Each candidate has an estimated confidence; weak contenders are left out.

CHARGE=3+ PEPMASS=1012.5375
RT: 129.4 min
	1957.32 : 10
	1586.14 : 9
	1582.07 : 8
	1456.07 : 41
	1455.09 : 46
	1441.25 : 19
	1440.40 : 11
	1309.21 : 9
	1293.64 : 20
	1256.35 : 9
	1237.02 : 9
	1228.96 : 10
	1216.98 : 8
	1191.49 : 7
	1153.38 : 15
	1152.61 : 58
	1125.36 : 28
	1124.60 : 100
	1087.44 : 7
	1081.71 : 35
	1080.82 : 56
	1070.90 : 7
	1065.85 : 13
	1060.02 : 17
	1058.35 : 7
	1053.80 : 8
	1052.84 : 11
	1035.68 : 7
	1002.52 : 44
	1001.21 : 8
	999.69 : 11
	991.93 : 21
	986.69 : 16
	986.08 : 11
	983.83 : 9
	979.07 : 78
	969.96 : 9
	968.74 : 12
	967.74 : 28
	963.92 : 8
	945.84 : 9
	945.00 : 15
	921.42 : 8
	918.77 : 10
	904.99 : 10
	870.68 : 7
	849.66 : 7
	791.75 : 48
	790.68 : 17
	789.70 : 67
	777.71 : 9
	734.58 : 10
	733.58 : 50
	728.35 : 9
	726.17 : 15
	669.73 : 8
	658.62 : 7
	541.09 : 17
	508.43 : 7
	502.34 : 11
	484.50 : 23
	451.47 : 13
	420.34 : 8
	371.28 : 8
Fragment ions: 451.47 [y(1) +K[TMTpro]], 789.70 [y(4) +PQI], 918.77 [y(5) +E], 1065.85 [y(6) +F], 1228.96 [y(7) +Y], 1455.09 [y(9) +PE], 728.35 [y(9)²⁺], 1586.14 [y(10) +M], 1216.98 [y(17)²⁺], 420.34 [b(1) +[TMTpro]-D], 733.58 [b(4) +IAE], 967.74 [b(6) +PH], 484.50 [b(6)²⁺], 1080.82 [b(7) +I], 541.09 [b(7)²⁺], 669.73 [b(9)²⁺ +PC[Carbamidomethyl]], 726.17 [b(10)²⁺ +L], 1582.07 [b(11) +M], 791.75 [b(11)²⁺], 986.08 [b(14)²⁺ +PEY], 1237.02 [b(18)²⁺], 1052.84 [a(7)], 734.58 [b(4) iso1], 790.68 [y(4) iso1], 968.74 [b(6) iso1], 1081.71 [b(7) iso1], 1456.07 [y(9) iso1]
First choice: [TMTpro]-DIAEPHIPC[Carbamidomethyl]LMPEYFEPQIK[TMTpro] [0.99]
Modifications: a TMTpro tag on the N-terminus, carbamidomethylation on C9 and a TMTpro tag on K20
Molecular formula: C127[13C]14H217N27[15N]4O38S2
Explained intensity: 48%
Backbone bonds with an ion: 14 of 19
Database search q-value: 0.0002
From protein: Small ribosomal subunit protein mS39 (PTCD3, Q96EY7)
Residues the ladder does not order: I2-A3, P5-H6, P8-C9, P12-E13, P17-Q18

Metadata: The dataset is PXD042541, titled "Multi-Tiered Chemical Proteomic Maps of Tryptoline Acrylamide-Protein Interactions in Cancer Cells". This one is from Homo sapiens. Proteolysis: trypsin. The fragments were produced by CID. Fragment masses are of low resolution, good to about 0.5 m/z.